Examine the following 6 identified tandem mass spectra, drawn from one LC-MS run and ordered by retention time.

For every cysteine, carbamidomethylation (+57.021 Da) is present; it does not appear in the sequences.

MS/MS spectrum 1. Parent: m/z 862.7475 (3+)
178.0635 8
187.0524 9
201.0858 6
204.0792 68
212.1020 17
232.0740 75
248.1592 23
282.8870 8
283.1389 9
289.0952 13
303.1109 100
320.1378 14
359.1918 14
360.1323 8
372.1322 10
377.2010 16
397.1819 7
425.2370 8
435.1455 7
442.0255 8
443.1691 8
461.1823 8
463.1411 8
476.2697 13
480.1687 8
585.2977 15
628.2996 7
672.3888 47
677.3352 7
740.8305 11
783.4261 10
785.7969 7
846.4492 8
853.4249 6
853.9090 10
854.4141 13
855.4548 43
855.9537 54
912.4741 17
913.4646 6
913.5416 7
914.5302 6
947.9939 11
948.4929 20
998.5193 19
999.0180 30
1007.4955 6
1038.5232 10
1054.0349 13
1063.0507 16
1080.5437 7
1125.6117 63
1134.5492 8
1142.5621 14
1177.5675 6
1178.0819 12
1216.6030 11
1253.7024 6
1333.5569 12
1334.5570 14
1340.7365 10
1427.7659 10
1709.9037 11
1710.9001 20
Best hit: CAACQTANPNASSKPDIQPVVETK, 99%
PTMs: only the fixed ones; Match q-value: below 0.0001; Source protein: E3 SUMO-protein ligase RanBP2 (RANBP2, A0A671X3V7); Organism: Sparus aurata
Peak assignments:
178.0635 8 ?
187.0524 9 ?
201.0858 6 ?
204.0792 68 a2
212.1020 17 int(NP)
232.0740 75 b2
248.1592 23 y2
282.8870 8 ?
283.1389 9 int(ANP)
289.0952 13 int(CQ)
303.1109 100 b3
320.1378 14 ?
359.1918 14 y3-H2O
360.1323 8 int(ACQ)
372.1322 10 ?
377.2010 16 y3
397.1819 7 int(ANPN)
425.2370 8 int(PVVE)
435.1455 7 a4
442.0255 8 ?
443.1691 8 ?
461.1823 8 int(ACQT)
463.1411 8 b4
476.2697 13 y4
480.1687 8 ?
585.2977 15 int(PNASSK)
628.2996 7 ?
672.3888 47 y6
677.3352 7 ?
740.8305 11 ?
783.4261 10 y7-NH3
785.7969 7 ?
846.4492 8 y16-H2O++
853.4249 6 ?
853.9090 10 ?
854.4141 13 ?
855.4548 43 y16++
855.9537 54 y16++ iso1
912.4741 17 y17++
913.4646 6 ?
913.5416 7 ?
914.5302 6 ?
947.9939 11 y18++
948.4929 20 y18++ iso1
998.5193 19 y19++
999.0180 30 y19++ iso1
1007.4955 6 ?
1038.5232 10 ?
1054.0349 13 y20-NH3++
1063.0507 16 ?
1080.5437 7 ?
1125.6117 63 y10
1134.5492 8 ?
1142.5621 14 y21++
1177.5675 6 ?
1178.0819 12 y22++
1216.6030 11 ?
1253.7024 6 y11
1333.5569 12 ?
1334.5570 14 ?
1340.7365 10 y12
1427.7659 10 y13
1709.9037 11 y16
1710.9001 20 y16 iso1

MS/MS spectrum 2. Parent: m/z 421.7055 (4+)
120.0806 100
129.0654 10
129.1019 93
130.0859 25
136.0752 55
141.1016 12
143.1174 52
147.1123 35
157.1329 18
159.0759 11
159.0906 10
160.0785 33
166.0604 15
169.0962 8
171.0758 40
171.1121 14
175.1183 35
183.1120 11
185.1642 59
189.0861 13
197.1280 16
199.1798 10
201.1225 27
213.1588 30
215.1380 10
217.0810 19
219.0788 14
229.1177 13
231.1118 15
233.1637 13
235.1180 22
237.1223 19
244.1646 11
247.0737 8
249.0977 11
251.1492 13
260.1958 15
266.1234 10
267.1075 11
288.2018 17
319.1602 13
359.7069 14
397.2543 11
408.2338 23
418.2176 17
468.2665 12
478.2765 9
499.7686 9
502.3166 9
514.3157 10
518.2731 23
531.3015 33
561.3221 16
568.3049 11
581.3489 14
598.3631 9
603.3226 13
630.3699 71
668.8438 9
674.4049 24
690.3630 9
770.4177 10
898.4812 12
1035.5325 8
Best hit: MTDMAVHQMIEHLK, 90%
PTMs: none; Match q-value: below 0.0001; Source protein: Serpin peptidase inhibitor, clade G (C1 inhibitor), member 1 (serping1, A0A671X2S7); Organism: Sparus aurata
Peak assignments:
120.0806 100 ?
129.0654 10 ?
129.1019 93 y1-H2O
130.0859 25 y1-NH3
136.0752 55 ?
141.1016 12 ?
143.1174 52 ?
147.1123 35 y1
157.1329 18 ?
159.0759 11 ?
159.0906 10 ?
160.0785 33 ?
166.0604 15 ?
169.0962 8 ?
171.0758 40 ?
171.1121 14 ?
175.1183 35 ?
183.1120 11 ?
185.1642 59 ?
189.0861 13 ?
197.1280 16 ?
199.1798 10 ?
201.1225 27 ?
213.1588 30 ?
215.1380 10 ?
217.0810 19 ?
219.0788 14 ?
229.1177 13 ?
231.1118 15 ?
233.1637 13 ?
235.1180 22 ?
237.1223 19 ?
244.1646 11 ?
247.0737 8 ?
249.0977 11 ?
251.1492 13 ?
260.1958 15 y2
266.1234 10 ?
267.1075 11 ?
288.2018 17 ?
319.1602 13 ?
359.7069 14 ?
397.2543 11 y3
408.2338 23 ?
418.2176 17 ?
468.2665 12 ?
478.2765 9 ?
499.7686 9 ?
502.3166 9 ?
514.3157 10 ?
518.2731 23 y8++
531.3015 33 ?
561.3221 16 ?
568.3049 11 ?
581.3489 14 ?
598.3631 9 ?
603.3226 13 y10++
630.3699 71 ?
668.8438 9 y11++
674.4049 24 ?
690.3630 9 ?
770.4177 10 y6
898.4812 12 y7
1035.5325 8 y8

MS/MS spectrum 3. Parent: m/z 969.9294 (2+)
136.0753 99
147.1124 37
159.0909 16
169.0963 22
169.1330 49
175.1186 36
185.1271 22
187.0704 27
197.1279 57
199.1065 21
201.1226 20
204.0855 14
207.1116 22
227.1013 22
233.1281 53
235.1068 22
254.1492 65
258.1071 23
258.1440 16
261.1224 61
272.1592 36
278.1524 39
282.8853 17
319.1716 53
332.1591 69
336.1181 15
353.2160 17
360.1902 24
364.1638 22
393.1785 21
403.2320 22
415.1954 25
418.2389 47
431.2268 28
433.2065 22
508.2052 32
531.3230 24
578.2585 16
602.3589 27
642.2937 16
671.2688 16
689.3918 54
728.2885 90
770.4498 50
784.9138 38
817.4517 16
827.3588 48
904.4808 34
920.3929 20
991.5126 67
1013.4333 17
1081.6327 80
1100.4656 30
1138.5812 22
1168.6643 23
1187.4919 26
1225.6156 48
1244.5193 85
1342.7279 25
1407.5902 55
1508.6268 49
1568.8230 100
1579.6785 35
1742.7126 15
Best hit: VPYATYGSSWVGYDDMK, 99%
PTMs: none; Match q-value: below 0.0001; Source protein: chitinase (LOC115583589, A0A671V8G3); Organism: Sparus aurata
Peak assignments:
136.0753 99 Y immonium
147.1124 37 y1
159.0909 16 W immonium
169.0963 22 ?
169.1330 49 a2
175.1186 36 ?
185.1271 22 ?
187.0704 27 ?
197.1279 57 b2
199.1065 21 ?
201.1226 20 ?
204.0855 14 ?
207.1116 22 int(YA-CO)
227.1013 22 ?
233.1281 53 ?
235.1068 22 int(YA)
254.1492 65 ?
258.1071 23 ?
258.1440 16 ?
261.1224 61 y2-NH3
272.1592 36 ?
278.1524 39 y2
282.8853 17 ?
319.1716 53 ?
332.1591 69 int(PYA)
336.1181 15 int(GYD)
353.2160 17 ?
360.1902 24 b3
364.1638 22 ?
393.1785 21 y3
403.2320 22 a4
415.1954 25 ?
418.2389 47 ?
431.2268 28 b4
433.2065 22 int(PYAT)
508.2052 32 y4
531.3230 24 ?
578.2585 16 ?
602.3589 27 ?
642.2937 16 ?
671.2688 16 y5
689.3918 54 ?
728.2885 90 y6
770.4498 50 ?
784.9138 38 ?
817.4517 16 ?
827.3588 48 y7
904.4808 34 ?
920.3929 20 y16++
991.5126 67 ?
1013.4333 17 y8
1081.6327 80 ?
1100.4656 30 y9
1138.5812 22 ?
1168.6643 23 ?
1187.4919 26 y10
1225.6156 48 ?
1244.5193 85 y11
1342.7279 25 ?
1407.5902 55 y12
1508.6268 49 y13
1568.8230 100 ?
1579.6785 35 y14
1742.7126 15 y15
Apparently also in the isolation window: ALSVPESSSPLTPLQSGLR/2 at m/z 970.03, with 175.1186 is y1, 185.1271 is b2, 272.1592 is b3, 770.4498 is y7, 1081.6327 is y10, 1168.6643 is y11, 1342.7279 is y13, 1568.8230 is y15

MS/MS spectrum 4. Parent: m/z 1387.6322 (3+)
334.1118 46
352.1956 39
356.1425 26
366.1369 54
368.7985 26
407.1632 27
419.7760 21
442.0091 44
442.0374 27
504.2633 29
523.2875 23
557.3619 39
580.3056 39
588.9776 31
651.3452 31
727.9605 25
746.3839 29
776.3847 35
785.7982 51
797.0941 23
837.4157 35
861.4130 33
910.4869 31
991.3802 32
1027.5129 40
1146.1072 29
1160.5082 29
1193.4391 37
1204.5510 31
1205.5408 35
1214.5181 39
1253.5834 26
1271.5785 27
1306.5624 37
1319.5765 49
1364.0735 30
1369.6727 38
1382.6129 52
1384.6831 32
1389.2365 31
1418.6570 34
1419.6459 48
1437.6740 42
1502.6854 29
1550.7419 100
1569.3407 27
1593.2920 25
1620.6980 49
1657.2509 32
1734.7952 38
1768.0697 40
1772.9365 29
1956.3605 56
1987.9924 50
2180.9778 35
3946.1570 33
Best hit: IHTVEAWDGKDGQLPEEEDYDLSDVDLDDDLEKDEL, 90%
PTMs: none; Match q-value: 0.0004; Source protein: Protein disulfide-isomerase A6 (PDIA6, A0A671WDS1); Organism: Sparus aurata
Peak assignments:
334.1118 46 ?
352.1956 39 b3
356.1425 26 int(PEE)
366.1369 54 ?
368.7985 26 ?
407.1632 27 ?
419.7760 21 ?
442.0091 44 ?
442.0374 27 ?
504.2633 29 y4
523.2875 23 ?
557.3619 39 ?
580.3056 39 b5
588.9776 31 ?
651.3452 31 b6
727.9605 25 ?
746.3839 29 y6
776.3847 35 ?
785.7982 51 ?
797.0941 23 ?
837.4157 35 b7
861.4130 33 y7
910.4869 31 ?
991.3802 32 ?
1027.5129 40 ?
1146.1072 29 ?
1160.5082 29 ?
1193.4391 37 ?
1204.5510 31 y10
1205.5408 35 b21-H2O++
1214.5181 39 b21++
1253.5834 26 ?
1271.5785 27 ?
1306.5624 37 ?
1319.5765 49 y11
1364.0735 30 ?
1369.6727 38 ?
1382.6129 52 ?
1384.6831 32 ?
1389.2365 31 ?
1418.6570 34 y12
1419.6459 48 b13-H2O
1437.6740 42 b13
1502.6854 29 ?
1550.7419 100 b14
1569.3407 27 ?
1593.2920 25 ?
1620.6980 49 y14
1657.2509 32 ?
1734.7952 38 ?
1768.0697 40 ?
1772.9365 29 ?
1956.3605 56 ?
1987.9924 50 ?
2180.9778 35 ?
3946.1570 33 ?

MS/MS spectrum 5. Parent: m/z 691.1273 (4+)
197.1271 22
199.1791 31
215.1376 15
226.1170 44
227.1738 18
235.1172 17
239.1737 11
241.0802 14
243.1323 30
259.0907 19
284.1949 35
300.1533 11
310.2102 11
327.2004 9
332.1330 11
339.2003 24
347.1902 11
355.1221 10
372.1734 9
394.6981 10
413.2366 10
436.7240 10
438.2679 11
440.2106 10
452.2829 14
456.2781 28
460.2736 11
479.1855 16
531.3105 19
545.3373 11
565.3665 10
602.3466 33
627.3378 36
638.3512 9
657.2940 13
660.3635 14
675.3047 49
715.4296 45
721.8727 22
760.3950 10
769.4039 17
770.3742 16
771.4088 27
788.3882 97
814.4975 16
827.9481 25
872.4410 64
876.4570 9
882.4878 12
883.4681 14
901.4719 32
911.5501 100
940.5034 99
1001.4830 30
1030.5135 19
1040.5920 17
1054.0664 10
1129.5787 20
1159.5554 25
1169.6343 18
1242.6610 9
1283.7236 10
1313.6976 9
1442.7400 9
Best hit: VALIEEGGIPQLVEALKEPDDELRK, 99%
PTMs: none; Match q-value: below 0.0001; Source protein: Plakophilin 3a (PKP3, A0A671U3G5); Organism: Sparus aurata
Peak assignments:
197.1271 22 ?
199.1791 31 ?
215.1376 15 ?
226.1170 44 ?
227.1738 18 ?
235.1172 17 ?
239.1737 11 ?
241.0802 14 ?
243.1323 30 ?
259.0907 19 ?
284.1949 35 b3
300.1533 11 int(VEA)
310.2102 11 ?
327.2004 9 ?
332.1330 11 ?
339.2003 24 int(IPQ)
347.1902 11 ?
355.1221 10 ?
372.1734 9 int(IEE)
394.6981 10 ?
413.2366 10 int(LVEA)
436.7240 10 y7++
438.2679 11 int(PQLV)
440.2106 10 ?
452.2829 14 int(IPQL)
456.2781 28 ?
460.2736 11 ?
479.1855 16 ?
531.3105 19 ?
545.3373 11 y4
565.3665 10 ?
602.3466 33 ?
627.3378 36 y16+++
638.3512 9 int(PQLVEA)
657.2940 13 ?
660.3635 14 y5
675.3047 49 ?
715.4296 45 ?
721.8727 22 y12++
760.3950 10 ?
769.4039 17 b8
770.3742 16 ?
771.4088 27 y13++
788.3882 97 ?
814.4975 16 ?
827.9481 25 y14++
872.4410 64 y7
876.4570 9 ?
882.4878 12 b9
883.4681 14 y15-NH3++
901.4719 32 ?
911.5501 100 ?
940.5034 99 y16++
1001.4830 30 y8
1030.5135 19 ?
1040.5920 17 ?
1054.0664 10 y19++
1129.5787 20 y9
1159.5554 25 ?
1169.6343 18 ?
1242.6610 9 y10
1283.7236 10 ?
1313.6976 9 y11
1442.7400 9 y12

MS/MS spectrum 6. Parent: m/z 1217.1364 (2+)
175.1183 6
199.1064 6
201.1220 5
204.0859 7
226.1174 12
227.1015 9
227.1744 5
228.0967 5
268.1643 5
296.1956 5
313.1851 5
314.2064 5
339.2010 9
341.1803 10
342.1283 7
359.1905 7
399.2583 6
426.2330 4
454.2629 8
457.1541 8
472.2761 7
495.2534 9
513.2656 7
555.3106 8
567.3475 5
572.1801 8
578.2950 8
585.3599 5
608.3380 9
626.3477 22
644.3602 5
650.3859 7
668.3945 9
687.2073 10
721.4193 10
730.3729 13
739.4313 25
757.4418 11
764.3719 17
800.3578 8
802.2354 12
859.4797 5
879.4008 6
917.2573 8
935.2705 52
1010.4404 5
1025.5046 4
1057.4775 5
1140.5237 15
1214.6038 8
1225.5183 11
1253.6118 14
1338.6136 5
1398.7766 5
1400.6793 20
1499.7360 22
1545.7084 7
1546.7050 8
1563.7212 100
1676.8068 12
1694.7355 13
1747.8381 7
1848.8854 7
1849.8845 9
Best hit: ASSILLTAIPQISQMDWAQTMK, 90%
PTMs: none; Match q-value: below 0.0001; Source protein: S-methyl-5'-thioadenosine phosphorylase (MTAP, A0A671X393); Organism: Sparus aurata
Peak assignments:
175.1183 6 ?
199.1064 6 ?
201.1220 5 int(SI)
204.0859 7 ?
226.1174 12 int(PQ)
227.1015 9 ?
227.1744 5 int(IL)
228.0967 5 b3-H2O
268.1643 5 ?
296.1956 5 int(SIL-H2O)
313.1851 5 ?
314.2064 5 int(SIL)
339.2010 9 int(IPQ)
341.1803 10 b4-H2O
342.1283 7 ?
359.1905 7 b4
399.2583 6 int(LLTA)
426.2330 4 int(PQIS)
454.2629 8 b5-H2O
457.1541 8 ?
472.2761 7 b5
495.2534 9 ?
513.2656 7 ?
555.3106 8 ?
567.3475 5 b6-H2O
572.1801 8 ?
578.2950 8 y5
585.3599 5 b6
608.3380 9 ?
626.3477 22 ?
644.3602 5 ?
650.3859 7 ?
668.3945 9 b7-H2O
687.2073 10 ?
721.4193 10 ?
730.3729 13 ?
739.4313 25 b8-H2O
757.4418 11 b8
764.3719 17 y6
800.3578 8 ?
802.2354 12 ?
859.4797 5 ?
879.4008 6 y7
917.2573 8 ?
935.2705 52 ?
1010.4404 5 y8
1025.5046 4 ?
1057.4775 5 ?
1140.5237 15 ?
1214.6038 8 ?
1225.5183 11 y10
1253.6118 14 ?
1338.6136 5 y11
1398.7766 5 ?
1400.6793 20 ?
1499.7360 22 ?
1545.7084 7 y13-H2O
1546.7050 8 y13-NH3
1563.7212 100 y13
1676.8068 12 y14
1694.7355 13 ?
1747.8381 7 y15
1848.8854 7 y16
1849.8845 9 y16 iso1

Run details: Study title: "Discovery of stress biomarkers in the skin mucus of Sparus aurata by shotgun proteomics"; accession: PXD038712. Organism of origin: Sparus aurata. Sample details: material: skin mucus; treatment: hypoxia. The digest was prepared with trypsin. Instrument used: Q Exactive.